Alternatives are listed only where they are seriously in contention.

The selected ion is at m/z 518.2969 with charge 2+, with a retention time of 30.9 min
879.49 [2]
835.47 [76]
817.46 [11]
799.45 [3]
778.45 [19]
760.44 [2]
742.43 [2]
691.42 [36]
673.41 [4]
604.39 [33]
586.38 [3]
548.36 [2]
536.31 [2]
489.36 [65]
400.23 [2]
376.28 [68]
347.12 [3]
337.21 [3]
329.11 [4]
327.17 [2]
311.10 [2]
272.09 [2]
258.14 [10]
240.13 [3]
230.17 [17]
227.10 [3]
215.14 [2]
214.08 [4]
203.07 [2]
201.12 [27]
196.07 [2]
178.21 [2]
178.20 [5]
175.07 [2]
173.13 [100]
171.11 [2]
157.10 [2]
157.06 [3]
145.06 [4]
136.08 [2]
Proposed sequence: SLGSSDLK[TMT6plex] (almost certain, 99%)
PTMs: a TMT 6/10/11-plex tag on K8
Calculated monoisotopic mass: 1034.5811 Da
Error: -1.8 ppm
Intensity explained: 92%
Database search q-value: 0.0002
Protein match: 3-hydroxyisobutyryl-CoA hydrolase, mitochondrial (Hibch, Q8QZS1)
Position in protein: 377-384
Protein's organism: Mus musculus
Order taken from the database: S1-L2
Explained peaks:
y1	376.28
y2	489.36
y3	604.39
y4	691.42
y5	778.45
y6	835.47
b2	201.12
b3	258.14
y3-H2O	586.38
y4-H2O	673.41
y4-H2O++	337.21
y5-H2O	760.44
y6-H2O	817.46
b3-H2O	240.13
b4-H2O	327.17
a2	173.13
internal GS	145.06
internal SS-H2O	157.06
internal LG	171.11
internal SS	175.07
internal SD	203.07
internal GSSD	347.12
intact tag	230.17

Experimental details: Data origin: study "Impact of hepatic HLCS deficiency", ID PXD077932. Origin (species): Mus musculus. Recorded for this sample: run type: fraction series; material: liver; genotype: Hlcs floxed; time: 24 h fasted; tmt mix: eGFP-injected control and iCre-injected Hlcs liver knockout; fraction: 11. Digest: trypsin. Acquisition: HCD on Orbitrap Fusion Lumos.